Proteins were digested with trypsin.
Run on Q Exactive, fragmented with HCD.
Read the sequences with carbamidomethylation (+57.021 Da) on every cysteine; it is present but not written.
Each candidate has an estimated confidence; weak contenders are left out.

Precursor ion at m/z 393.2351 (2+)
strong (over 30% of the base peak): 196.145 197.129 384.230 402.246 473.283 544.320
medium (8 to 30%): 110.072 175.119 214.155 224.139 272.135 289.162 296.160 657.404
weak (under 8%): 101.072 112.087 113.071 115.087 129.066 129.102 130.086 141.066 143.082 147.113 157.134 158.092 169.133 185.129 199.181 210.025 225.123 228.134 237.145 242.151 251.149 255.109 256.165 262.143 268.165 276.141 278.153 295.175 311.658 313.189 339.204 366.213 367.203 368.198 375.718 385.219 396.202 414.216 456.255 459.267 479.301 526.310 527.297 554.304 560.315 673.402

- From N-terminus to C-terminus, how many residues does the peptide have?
  The peptide has 7 residues.

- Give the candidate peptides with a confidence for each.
  QLAALNR
Certainty: 99%

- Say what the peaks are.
  544.320,y5
473.283,y4
402.246,y3
214.155,a2
175.119,y1
289.162,y2
224.139,b2-18
296.160,b3-17
272.135,y2-17
657.404,y6
115.087,int. AA-28
225.123,b2-17
385.219,y3-17
527.297,y5-17
143.082,int. AA
366.213,b4-18
295.175,b3-18
101.072,a1
242.151,b2
157.134,int. LA-28
456.255,y4-17
158.092,y1-17
185.129,int. LA
479.301,b5-18
256.165,int. LAA
112.087,Imm-R-17
228.134,int. LN
313.189,b3
237.145,y4(2+)

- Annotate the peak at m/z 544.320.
  m/z 544.320 = y5; the last 5 residues (AALNR), charge 1+.